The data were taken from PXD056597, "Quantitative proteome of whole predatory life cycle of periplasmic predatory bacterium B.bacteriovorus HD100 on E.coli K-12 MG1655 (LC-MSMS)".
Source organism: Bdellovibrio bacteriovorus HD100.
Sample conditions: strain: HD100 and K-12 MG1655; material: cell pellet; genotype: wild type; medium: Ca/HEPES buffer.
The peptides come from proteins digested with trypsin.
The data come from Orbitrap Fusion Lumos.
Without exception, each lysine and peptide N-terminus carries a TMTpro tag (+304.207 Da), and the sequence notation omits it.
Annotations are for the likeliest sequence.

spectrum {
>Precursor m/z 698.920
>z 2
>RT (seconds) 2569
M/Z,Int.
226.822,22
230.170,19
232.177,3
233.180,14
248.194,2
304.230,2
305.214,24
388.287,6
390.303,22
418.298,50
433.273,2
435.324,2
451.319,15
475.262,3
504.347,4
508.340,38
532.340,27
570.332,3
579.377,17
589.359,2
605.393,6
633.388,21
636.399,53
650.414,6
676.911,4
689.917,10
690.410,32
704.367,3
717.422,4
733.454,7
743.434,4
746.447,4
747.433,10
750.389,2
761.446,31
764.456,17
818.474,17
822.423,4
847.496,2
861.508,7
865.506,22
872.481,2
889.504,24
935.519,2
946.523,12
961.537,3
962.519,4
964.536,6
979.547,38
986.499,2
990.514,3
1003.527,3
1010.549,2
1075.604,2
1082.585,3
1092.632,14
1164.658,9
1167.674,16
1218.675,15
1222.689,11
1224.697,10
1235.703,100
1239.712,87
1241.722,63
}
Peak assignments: 451.32 [y1 +K] | 508.34 [y2 +G] | 579.38 [y3 +A] | 636.40 [y4 +G] | 764.46 [y5 +Q] | 865.51 [y6 +T] | 979.55 [y7 +N] | 418.30 [b1 +L] | 532.34 [b2 +N] | 633.39 [b3 +T] | 761.45 [b4 +Q] | 818.47 [b5 +G] | 889.50 [b6 +A] | 946.52 [b7 +G] | 747.43 [y5-NH3] | 847.50 [y6-H2O] | 961.54 [y7-H2O] | 962.52 [y7-NH3] | 743.43 [b4-H2O] | 872.48 [b6-NH3] | 390.30 [a1] | 504.35 [a2] | 605.39 [a3] | 733.45 [a4] | 861.51 [a6] | 689.92 [precursor-H2O²⁺] | 690.41 [precursor-NH3²⁺] | 305.21 [cleaved tag]
Call: LNTQGAGK
Estimated confidence: 0.99
Not ruled out: none in contention
Modified residues: only the fixed ones
Elemental formula: C48[13C]14H107N13[15N]4O18
Calculated monoisotopic mass: 1395.8331 Da
From protein: Biosynthetic arginine decarboxylase (speA, Q6MQU4)
Precursor neutral mass: 1395.825 Da